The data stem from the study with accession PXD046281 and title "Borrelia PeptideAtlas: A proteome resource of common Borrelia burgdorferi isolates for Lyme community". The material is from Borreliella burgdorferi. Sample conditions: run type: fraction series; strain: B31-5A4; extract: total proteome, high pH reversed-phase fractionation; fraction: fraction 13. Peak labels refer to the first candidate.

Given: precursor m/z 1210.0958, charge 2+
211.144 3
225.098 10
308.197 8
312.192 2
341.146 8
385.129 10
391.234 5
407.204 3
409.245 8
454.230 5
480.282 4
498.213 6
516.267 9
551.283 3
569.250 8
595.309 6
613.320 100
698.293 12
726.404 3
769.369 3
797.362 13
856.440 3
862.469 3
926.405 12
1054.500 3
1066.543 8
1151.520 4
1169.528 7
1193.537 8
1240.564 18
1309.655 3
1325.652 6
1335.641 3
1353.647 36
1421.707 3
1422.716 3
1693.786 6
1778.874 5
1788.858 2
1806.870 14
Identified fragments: [(211.144, "internal-IP"), (225.098, "b2"), (308.197, "internal-LPP"), (312.192, "internal-PLT"), (341.146, "internal-PEN"), (385.129, "b3"), (409.245, "internal-PPLT"), (454.230, "internal-IPEN"), (480.282, "internal-PPLTA"), (498.213, "b4"), (516.267, "y5"), (551.283, "internal-PENLP"), (569.250, "b5"), (595.309, "y6-18"), (613.320, "y6"), (698.293, "b6"), (726.404, "y7"), (769.369, "a7"), (797.362, "b7"), (926.405, "b8"), (1054.500, "b9"), (1066.543, "y10"), (1151.520, "b10-18"), (1169.528, "b10"), (1240.564, "b11"), (1325.652, "a12"), (1335.641, "b12-18"), (1353.647, "b12"), (1693.786, "b15"), (1778.874, "a16"), (1788.858, "b16-18"), (1806.870, "b16")]
Likeliest peptide: SHC(cam)IAEVEKDAIPENLPPLTAD [99%]
Mods: carbamidomethylation on C3; Precursor error: +1.4 ppm; Explained intensity: 92%; Backbone bonds with an ion: 14 of 21